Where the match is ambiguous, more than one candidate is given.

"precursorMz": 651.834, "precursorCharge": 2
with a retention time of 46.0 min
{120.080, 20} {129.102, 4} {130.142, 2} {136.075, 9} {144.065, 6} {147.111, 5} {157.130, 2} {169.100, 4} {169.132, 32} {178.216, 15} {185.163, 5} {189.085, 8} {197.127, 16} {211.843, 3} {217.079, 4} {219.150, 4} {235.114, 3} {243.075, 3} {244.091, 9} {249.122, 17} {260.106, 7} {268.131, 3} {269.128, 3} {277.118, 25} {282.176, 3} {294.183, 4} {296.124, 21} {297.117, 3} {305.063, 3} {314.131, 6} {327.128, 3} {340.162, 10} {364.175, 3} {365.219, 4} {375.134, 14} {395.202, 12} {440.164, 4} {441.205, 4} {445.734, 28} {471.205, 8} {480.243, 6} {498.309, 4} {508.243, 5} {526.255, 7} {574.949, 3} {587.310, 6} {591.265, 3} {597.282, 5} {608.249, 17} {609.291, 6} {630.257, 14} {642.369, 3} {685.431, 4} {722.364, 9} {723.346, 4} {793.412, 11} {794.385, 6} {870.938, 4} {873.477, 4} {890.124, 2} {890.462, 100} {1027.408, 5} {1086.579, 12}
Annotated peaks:
immonium F: 120.080
y1-H2O: 129.102
y1: 147.111
internal PV-CO: 169.132
a2: 189.085
internal PV: 197.127
b2: 217.079
y2: 294.183
b3-H2O: 296.124
b3: 314.131
y3: 365.219
y8²⁺: 445.734
y4: 480.243
internal PAIEDA: 597.282
y5: 609.291
y6: 722.364
y7: 793.412
y8: 890.462
y10: 1086.579
Assignment: DTPVPAIEDAFK, probability 99%
Modifications: none
Chemical formula: C59H91N13O20
Calculated monoisotopic mass: 1301.6503 Da
Share of listed intensity explained: 52%
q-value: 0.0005
Protein: Uncharacterized protein (I4F81_004005, A0ACC3BTQ2)
Residues: 54-65

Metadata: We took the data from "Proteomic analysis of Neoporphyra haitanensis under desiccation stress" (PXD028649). Species sampled: Pyropia haitanensis. Experimental condition: material: thalli; treatment: desiccation to 5% relative water content. The digestion used trypsin. Spectra were acquired by HCD fragmentation; the instrument was Orbitrap Fusion Lumos.